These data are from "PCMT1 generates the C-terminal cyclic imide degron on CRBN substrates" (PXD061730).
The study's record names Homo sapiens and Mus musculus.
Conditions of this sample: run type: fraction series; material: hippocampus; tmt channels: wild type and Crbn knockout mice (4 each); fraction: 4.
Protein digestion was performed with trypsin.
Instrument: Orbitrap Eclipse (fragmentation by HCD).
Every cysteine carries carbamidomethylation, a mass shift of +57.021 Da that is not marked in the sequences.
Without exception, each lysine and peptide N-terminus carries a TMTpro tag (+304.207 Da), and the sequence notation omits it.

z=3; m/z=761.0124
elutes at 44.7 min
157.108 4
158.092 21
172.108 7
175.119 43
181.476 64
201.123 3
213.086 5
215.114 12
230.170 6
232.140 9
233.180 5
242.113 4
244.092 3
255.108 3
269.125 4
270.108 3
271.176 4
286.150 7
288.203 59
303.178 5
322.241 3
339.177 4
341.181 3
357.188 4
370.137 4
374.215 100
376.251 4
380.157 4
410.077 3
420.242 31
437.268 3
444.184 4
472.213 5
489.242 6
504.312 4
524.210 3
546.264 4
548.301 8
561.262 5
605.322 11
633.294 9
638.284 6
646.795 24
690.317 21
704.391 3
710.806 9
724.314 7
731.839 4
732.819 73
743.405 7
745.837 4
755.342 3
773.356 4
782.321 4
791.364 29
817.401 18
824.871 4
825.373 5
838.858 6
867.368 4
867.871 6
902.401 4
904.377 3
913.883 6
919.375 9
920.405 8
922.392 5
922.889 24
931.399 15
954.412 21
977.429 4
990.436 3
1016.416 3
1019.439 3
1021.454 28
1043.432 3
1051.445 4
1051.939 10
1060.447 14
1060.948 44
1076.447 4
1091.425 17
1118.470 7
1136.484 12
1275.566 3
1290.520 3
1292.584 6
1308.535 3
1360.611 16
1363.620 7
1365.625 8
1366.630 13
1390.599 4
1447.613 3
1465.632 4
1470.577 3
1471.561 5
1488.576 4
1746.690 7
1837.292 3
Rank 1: DQGPDGDRDTETGSGDAAGR
P(correct): 99%
Calculated mass: 2280.0175 Da
Error: -0.9 ppm
Backbone bonds with an ion: 17 of 19
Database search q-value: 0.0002
Source protein: Anoctamin-8 (Ano8, Q6PB70)
Taxon: Mus musculus
Observed mass: 2280.015 Da
Assigned peaks: 374.215 = y(4) | 732.819 = y(15) 2+ | 175.119 = y(1) | 420.242 = b(1) | 791.364 = y(9) | 1021.454 = y(11) | 646.795 = y(13) 2+ | 922.889 = y(19)-NH3 2+ | 954.412 = b(16) 2+ | 158.092 = y(1)-NH3 | 690.317 = y(8) | 817.401 = b(5) | 931.399 = y(19) 2+ | 215.114 = y(2)-NH3 | 1136.484 = y(12) | 605.322 = b(3) | 232.140 = y(2) | 633.294 = y(7) | 548.301 = b(2) | 920.405 = y(10) | 286.150 = y(3)-NH3 | 1118.470 = y(12)-H2O | 867.871 = y(18) 2+ M+1 | 1292.584 = y(13) | 838.858 = y(17) 2+ | 638.284 = y(13)-NH3 2+ | 489.242 = y(5) | 303.178 = y(3) | 213.086 = PD internal | 825.373 = b(13) 2+ M+1 | 472.213 = y(5)-NH3 | 922.392 = y(19)-H2O 2+ | 546.264 = y(6) | 745.837 = b(11) 2+ | 824.871 = b(13) 2+ | 867.368 = y(18) 2+ | 444.184 = DGDR internal | 357.188 = y(4)-NH3 | 902.401 = y(10)-H2O | 773.356 = y(9)-H2O | 157.108 = y(1)-H2O | 270.108 = GPD internal | 755.342 = precursor-NH3 3+ | 1275.566 = y(13)-NH3 | 244.092 = GDA internal | 1447.613 = y(15)-NH3